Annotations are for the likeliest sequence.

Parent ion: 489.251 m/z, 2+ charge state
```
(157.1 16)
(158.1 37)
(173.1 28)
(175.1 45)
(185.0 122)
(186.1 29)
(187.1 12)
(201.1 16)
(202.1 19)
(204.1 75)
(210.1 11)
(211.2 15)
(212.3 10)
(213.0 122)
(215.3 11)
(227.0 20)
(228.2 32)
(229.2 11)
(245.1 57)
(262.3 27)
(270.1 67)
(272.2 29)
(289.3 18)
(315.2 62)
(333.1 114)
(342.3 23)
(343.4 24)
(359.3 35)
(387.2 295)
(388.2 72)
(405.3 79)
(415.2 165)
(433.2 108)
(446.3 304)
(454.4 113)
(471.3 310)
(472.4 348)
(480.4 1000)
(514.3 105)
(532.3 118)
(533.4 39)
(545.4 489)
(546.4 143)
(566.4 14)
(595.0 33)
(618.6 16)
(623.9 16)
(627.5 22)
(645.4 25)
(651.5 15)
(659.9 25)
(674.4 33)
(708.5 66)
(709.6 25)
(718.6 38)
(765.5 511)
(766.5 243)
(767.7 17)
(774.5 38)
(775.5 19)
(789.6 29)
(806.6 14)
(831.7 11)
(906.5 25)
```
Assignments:
y_2 204.1
y_3 333.1
y_4 446.3
y_5 545.4
y_6 708.5
y_7 765.5
b_2 213.0
b_3 270.1
b_4 433.2
b_5 532.3
b_6 645.4
b_7 774.5
y_3-H2O 315.2
b_4-H2O 415.2
b_5-H2O 514.3
b_6-H2O 627.5
a_2 185.0
precursor-H2O 2+ 480.4
b_5 13C 533.4
y_5 13C 546.4
y_6 13C 709.6
y_7 13C 766.5
b_7 13C 775.5
Top candidate: [Delta:H(2)C(2)]-ADGYVLEGK
Match confidence: likely, 70%
Alternatives: none in contention

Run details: Origin (species): Homo sapiens. The sample: strain: MCF-7; material: cells; extract: immunoprecipitate, in-gel trypsin digest. Enzyme used for proteolysis: trypsin. Low-resolution MS/MS; allow 0.5 m/z on fragment masses.